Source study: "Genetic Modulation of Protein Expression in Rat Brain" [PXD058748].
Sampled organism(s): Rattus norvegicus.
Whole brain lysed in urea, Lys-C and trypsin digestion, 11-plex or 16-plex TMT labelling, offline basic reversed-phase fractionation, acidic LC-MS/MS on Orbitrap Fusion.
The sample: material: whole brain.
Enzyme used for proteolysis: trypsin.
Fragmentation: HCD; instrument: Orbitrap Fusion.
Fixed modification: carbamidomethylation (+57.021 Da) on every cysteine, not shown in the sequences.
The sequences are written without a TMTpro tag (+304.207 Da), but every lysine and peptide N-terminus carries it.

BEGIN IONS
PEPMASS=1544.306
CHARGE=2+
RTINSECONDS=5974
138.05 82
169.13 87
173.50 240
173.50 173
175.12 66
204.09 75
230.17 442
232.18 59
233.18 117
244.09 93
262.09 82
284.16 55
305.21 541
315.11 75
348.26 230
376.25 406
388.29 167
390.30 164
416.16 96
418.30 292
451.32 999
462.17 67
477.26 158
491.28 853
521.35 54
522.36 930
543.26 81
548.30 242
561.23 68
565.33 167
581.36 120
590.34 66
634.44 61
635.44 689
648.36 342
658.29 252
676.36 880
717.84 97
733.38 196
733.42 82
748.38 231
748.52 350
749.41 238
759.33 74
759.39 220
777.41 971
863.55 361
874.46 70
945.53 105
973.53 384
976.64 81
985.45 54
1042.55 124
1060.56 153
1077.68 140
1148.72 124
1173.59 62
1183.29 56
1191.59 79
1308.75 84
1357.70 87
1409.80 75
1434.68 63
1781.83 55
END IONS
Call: ADGQTPVSMQDMLTCATIDILAK
Match confidence: 0.99
Formula: C119[13C]14H225N29[15N]4O43S3
Calculated monoisotopic mass: 3086.5947 Da
Explained intensity: 73%
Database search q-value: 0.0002
Peak annotations: 244.09: int QD; 262.09: int TC; 284.16: int PVS; 305.21: tag ion; 348.26: a1; 376.25: b1; 451.32: y1; 462.17: int SMQD; 491.28: b2; 522.36: y2; 543.26: int PVSMQ; 548.30: b3; 635.44: y3; 648.36: a4; 658.29: int PVSMQD; 676.36: b4; 748.52: y4; 749.41: a5; 759.39: b5-H2O; 777.41: b5; 863.55: y5; 874.46: b6; 945.53: a7; 973.53: b7; 976.64: y6; 1042.55: b8-H2O; 1060.56: b8; 1077.68: y7; 1148.72: y8; 1173.59: b9-H2O; 1191.59: b9; 1308.75: y9; 1409.80: y10; 1434.68: b11